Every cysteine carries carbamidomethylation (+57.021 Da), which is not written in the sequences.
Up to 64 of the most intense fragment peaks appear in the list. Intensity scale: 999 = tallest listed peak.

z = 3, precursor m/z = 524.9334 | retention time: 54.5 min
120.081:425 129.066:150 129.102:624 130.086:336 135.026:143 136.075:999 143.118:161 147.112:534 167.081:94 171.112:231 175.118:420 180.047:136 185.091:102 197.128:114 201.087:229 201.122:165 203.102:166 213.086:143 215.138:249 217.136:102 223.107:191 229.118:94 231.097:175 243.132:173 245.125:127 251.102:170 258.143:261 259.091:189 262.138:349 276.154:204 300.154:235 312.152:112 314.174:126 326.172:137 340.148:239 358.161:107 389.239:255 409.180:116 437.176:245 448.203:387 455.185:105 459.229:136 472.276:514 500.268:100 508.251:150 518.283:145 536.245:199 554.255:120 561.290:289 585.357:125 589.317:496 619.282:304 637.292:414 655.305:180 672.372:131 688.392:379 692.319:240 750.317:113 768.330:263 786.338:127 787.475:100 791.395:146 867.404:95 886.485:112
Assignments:
147.112	y1 +K
276.154	y2 +E
389.239	y3 +L
518.283	y4 +E
589.317	y5 +A
688.392	y6 +V
231.097	b2 +ET
455.185	b4 +SH
554.255	b5 +V
655.305	b6 +T
786.338	b7 +M
129.102	y1-18
130.086	y1-17
258.143	y2-18
500.268	y4-18
213.086	b2-18
437.176	b4-18
536.245	b5-18
637.292	b6-18
768.330	b7-18
867.404	b8-18
203.102	a2
300.154	internal VAE
Likeliest peptide: ETSHVTMVVAELEK
Est. probability: 0.99
PTMs: none
Precursor mass error: -5.2 ppm
Matched intensity: 40%
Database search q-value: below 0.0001
Source protein: E3 ubiquitin-protein transferase MAEA (Maea, Q4VC33)
Position in protein: 43-56
Species: Mus musculus
Neutral mass: 1571.778 Da
Residues the ladder does not order: E1-T2, S3-H4

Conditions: Material from Mus musculus was analysed. Experimental condition: material: male germ cells; fraction: fraction 1. enzyme=trypsin. Spectra were acquired by HCD fragmentation; the instrument was Q Exactive HF.